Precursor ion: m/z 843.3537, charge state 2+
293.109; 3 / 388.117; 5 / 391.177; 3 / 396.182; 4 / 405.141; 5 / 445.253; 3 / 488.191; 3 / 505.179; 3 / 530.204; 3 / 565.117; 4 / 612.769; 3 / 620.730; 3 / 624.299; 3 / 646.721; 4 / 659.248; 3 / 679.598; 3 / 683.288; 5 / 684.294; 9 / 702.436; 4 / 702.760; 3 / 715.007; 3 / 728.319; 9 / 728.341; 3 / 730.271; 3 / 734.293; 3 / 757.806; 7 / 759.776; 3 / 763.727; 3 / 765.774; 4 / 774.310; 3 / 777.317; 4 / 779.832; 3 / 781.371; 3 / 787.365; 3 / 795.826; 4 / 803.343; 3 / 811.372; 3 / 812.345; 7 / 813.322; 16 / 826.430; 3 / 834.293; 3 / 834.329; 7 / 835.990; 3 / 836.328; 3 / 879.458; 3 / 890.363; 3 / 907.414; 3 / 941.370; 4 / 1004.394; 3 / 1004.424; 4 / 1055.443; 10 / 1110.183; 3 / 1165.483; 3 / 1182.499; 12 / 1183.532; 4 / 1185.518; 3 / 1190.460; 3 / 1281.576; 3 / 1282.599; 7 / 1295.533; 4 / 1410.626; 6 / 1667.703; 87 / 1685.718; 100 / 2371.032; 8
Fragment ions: 391.177 y3, 683.288 y5, 812.345 y6, 941.370 y7, 1182.499 y9, 1281.576 y10, 1410.626 y11, 405.141 b3, 1295.533 b10, 1165.483 y9-17, 388.117 b3-17, 728.319 b6-17, 1685.718 prec
Peptide matches:
- QM[+15.9949]EVQLEEEYEDK | good
PTMs: oxidation on M2; Molecular formula: C70H108N16O30S; Calculated monoisotopic mass: 1684.7138 Da; Precursor error: -12.4 ppm; Backbone bonds with an ion: 7 of 12; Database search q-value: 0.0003; Organism: Mus musculus; Precursor neutral mass: 1684.693 Da; Residues the ladder does not order: Q1-M2, Q5-L6, E9-Y10, E11-K13

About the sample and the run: This sample is of Mus musculus origin. The study maps the interaction partners of the meiotic protein TESMIN in mouse testicular germ cells. Transgenic mice expressing TESMIN fused to BioID2 or TurboID, on Tesmin knockout or heterozygous backgrounds, were compared with wild type. Anti-FLAG immunoprecipitation and streptavidin pull-down of biotinylated proteins were followed by mass spectrometry; biotin was supplied in culture medium or by injection. Enzyme used for proteolysis: trypsin. Instrument: timsTOF Pro.